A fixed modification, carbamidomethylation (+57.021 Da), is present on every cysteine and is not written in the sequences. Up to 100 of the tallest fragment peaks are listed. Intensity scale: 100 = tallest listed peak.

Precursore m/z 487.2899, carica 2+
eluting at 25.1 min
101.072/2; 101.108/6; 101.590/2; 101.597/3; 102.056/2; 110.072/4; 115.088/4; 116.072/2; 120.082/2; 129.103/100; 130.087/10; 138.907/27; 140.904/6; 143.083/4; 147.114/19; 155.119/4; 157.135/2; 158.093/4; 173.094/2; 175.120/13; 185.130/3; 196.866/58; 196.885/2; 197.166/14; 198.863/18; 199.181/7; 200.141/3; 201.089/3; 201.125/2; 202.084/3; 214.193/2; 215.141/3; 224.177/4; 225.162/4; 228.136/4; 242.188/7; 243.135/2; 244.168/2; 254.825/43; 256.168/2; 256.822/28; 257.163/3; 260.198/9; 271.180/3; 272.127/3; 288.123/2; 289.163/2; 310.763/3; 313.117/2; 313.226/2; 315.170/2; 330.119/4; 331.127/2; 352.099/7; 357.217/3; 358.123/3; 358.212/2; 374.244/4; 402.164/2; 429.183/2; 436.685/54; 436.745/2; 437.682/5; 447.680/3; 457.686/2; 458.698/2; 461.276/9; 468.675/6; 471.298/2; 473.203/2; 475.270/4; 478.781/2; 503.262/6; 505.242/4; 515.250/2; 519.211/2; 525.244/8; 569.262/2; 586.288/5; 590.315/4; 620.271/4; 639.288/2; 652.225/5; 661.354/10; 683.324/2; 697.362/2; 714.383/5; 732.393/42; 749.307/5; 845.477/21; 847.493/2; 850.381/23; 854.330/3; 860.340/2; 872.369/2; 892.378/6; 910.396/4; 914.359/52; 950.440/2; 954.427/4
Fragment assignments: 147.114 is y1, 260.198 is y2, 374.244 is y3, 461.276 is y4, 590.315 is y5, 661.354 is y6, 732.393 is y7, 845.477 is y8, 242.188 is b2, 313.226 is b3, 714.383 is b7, 129.103 is y1-H2O, 130.087 is y1-NH3, 357.217 is y3-NH3, 224.177 is b2-H2O, 225.162 is b2-NH3, 697.362 is b7-NH3, 101.108 is a1, 214.193 is a2, 478.781 is precursor-NH3^2+, 256.168 is internal LAA, 272.127 is internal AAE, 288.123 is internal AES, 313.117 is internal ESN-H2O, 315.170 is internal SNL, 331.127 is internal ESN, 402.164 is internal AESN, 102.056 is imm E
Top hit: KLAAESNLK
Estimated confidence: 99%
Formula: C42H76N12O14
Theoretical neutral mass: 972.5604 Da
Precursor error: +5.0 ppm
Matched intensity: 35%
Backbone bonds with an ion: 8 of 8
From protein: Aldehyde dehydrogenase (NAD(P)(+)) (ALD5, A0A1D8PGT5)
Neutral mass: 972.565 Da
Peptide ends: one end was not made by the enzyme
Residues the ladder does not order: none

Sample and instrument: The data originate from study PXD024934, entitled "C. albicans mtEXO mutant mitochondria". Sample source (organism): Candida albicans. Recorded for this sample: material: isolated mitochondria; extract: FASP trypsin digest. The proteins underwent trypsin digestion. Fragmentation was carried out by HCD, with LTQ Orbitrap Elite as the instrument.